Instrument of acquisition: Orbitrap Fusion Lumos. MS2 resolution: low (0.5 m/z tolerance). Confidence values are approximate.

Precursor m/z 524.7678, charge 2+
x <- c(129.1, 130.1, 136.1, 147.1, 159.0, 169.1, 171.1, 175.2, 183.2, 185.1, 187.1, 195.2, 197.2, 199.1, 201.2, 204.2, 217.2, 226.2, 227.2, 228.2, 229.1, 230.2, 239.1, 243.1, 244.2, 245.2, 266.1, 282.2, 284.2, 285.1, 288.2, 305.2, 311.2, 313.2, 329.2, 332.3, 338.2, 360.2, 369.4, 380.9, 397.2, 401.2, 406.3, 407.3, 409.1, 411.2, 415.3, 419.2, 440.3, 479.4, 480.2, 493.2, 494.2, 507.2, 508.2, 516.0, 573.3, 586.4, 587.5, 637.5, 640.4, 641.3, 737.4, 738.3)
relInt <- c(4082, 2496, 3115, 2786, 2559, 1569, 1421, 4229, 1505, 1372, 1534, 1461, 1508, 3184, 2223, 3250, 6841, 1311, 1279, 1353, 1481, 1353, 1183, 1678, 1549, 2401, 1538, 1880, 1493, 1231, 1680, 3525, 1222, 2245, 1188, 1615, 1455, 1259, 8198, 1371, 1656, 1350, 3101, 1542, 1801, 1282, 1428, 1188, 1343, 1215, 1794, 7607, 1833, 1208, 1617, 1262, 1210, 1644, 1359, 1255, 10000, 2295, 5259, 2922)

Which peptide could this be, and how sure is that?
[-17.0265]-QSLPFSTTGK
Estimated probability: 99%

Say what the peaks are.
{"y6": 640.4, "y7^2+": 369.4, "y5": 493.2, "y7": 737.4, "y1-H2O": 129.1, "y3": 305.2, "y2": 204.2, "b2": 199.1, "y4": 406.3, "y7 isotope": 738.3, "y1": 147.1, "y6 isotope": 641.3, "y5 isotope": 494.2, "b4": 409.1, "y2-NH3": 187.1, "a3": 284.2, "a2": 171.1, "precursor-H2O^2+": 516.0}

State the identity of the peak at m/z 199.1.
That peak, m/z 199.1, is b2: the first 2 residues (QS), charge 1+.